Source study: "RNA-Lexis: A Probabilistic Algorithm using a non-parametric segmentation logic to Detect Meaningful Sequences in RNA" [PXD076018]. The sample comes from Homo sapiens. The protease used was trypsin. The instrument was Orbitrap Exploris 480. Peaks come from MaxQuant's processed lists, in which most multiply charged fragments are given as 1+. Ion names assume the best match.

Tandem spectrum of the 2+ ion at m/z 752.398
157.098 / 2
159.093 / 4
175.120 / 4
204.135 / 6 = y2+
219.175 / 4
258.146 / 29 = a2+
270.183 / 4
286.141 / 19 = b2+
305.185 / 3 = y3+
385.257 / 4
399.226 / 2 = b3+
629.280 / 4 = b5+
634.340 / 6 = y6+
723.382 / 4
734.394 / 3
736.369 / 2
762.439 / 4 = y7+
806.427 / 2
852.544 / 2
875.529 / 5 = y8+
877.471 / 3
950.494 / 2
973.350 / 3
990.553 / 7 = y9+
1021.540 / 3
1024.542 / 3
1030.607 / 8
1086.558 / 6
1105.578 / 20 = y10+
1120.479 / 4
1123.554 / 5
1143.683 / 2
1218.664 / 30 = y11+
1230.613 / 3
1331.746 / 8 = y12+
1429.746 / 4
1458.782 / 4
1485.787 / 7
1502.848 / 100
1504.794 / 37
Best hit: (cam)-DLLDDLKSELTGK
Conf.: 80%
Competing matches: D(cam)LLDDLKSELTGK (10%)
The peaks do not settle the modification site.